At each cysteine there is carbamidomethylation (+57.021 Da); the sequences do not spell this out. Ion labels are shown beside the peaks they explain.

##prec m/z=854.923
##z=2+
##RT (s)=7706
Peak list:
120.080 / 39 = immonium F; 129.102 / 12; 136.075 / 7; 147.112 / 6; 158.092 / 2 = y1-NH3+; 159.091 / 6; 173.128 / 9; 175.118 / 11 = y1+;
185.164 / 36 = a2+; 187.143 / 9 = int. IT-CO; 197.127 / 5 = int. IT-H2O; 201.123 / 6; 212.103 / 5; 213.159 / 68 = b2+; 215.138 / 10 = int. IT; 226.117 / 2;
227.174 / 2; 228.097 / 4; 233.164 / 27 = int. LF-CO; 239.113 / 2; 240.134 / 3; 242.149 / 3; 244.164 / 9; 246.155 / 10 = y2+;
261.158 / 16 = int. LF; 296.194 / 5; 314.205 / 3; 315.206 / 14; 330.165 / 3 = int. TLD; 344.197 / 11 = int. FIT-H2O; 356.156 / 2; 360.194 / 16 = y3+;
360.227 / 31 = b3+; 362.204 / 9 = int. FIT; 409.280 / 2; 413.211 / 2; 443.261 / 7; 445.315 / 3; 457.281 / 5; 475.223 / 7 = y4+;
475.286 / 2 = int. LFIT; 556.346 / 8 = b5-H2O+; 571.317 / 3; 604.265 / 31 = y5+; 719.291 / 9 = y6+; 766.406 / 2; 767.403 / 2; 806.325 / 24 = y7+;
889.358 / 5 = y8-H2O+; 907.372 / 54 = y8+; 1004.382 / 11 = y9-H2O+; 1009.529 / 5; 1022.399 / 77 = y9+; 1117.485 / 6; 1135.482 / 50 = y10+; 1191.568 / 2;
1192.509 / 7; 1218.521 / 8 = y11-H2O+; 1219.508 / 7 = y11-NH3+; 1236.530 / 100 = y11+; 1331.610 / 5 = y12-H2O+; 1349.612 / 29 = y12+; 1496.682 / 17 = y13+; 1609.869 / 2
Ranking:
1. VLFITLDTSDEDNAR (confidence 99%)
Molecular formula: C73H117N19O28; Calculated monoisotopic mass: 1707.8315 Da; Matched intensity: 83%; Cleavages seen: 13 of 14; Protein match: Protein disulfide-isomerase (MEDL_49254, A0A8S3TYR7); Location: 282-296; Precursor neutral mass: 1707.831 Da; Stretches of unproven order: V1-L2

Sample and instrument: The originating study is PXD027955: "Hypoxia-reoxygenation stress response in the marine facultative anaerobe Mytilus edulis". The sample analysed here came from Mytilus edulis. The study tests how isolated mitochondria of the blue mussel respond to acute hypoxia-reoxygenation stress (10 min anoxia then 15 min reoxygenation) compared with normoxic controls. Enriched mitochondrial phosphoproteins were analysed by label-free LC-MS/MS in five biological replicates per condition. Sample conditions: material: digestive gland mitochondria; extract: phosphoprotein enrichment; treatment: hypoxia-reoxygenation (10 min anoxia, 15 min reoxygenation). Proteolytic enzyme: trypsin. Acquired on Q Exactive.